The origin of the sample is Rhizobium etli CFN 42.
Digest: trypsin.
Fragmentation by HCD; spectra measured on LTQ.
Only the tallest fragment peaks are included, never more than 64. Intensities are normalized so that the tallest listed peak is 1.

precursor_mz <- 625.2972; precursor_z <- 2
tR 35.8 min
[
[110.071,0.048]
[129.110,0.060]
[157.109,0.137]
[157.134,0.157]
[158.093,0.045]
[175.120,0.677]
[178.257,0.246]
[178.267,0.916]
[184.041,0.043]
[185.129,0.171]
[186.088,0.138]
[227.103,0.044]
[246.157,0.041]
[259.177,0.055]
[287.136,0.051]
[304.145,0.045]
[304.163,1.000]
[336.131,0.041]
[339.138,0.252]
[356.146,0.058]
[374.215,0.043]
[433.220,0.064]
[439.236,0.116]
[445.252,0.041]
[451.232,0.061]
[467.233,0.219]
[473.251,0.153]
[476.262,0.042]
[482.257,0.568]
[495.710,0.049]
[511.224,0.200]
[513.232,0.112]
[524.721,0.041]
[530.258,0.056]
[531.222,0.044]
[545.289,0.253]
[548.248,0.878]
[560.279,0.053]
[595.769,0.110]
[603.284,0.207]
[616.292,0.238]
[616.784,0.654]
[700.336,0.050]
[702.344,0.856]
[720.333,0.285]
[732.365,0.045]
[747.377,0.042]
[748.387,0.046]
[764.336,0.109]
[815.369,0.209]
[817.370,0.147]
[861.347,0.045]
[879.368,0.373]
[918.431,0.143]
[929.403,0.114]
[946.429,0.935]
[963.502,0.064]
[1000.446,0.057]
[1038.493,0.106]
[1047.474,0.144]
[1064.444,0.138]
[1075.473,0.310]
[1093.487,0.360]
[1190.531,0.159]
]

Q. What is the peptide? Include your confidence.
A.
#1 RFEDATPEER (confidence 0.99)

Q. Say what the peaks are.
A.
157.109  y(1)-18
158.093  y(1)-17
175.120  y(1)
227.103  int PE
287.136  y(2)-17
304.163  y(2)
356.146  int PEE
433.220  b(3)
513.232  y(4)-17
530.258  y(4)
531.222  b(4)-17
548.248  b(4)
616.292  parent-18^2+
616.784  parent-17^2+
702.344  y(6)
720.333  b(6)
918.431  a(8)
929.403  b(8)-17
946.429  b(8)
1047.474  a(9)
1075.473  b(9)
1093.487  y(9)

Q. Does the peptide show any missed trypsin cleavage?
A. Missed cleavages: 1; C-terminal to R1.

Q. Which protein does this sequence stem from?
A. Multidrug ABC transporter, ATP-binding and permease protein (RHE_PE00035, Q2K030), residues 681 to 690.

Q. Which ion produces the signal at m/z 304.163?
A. The identity of the m/z 304.163 peak is y(2): the last 2 residues (ER), charge 1+.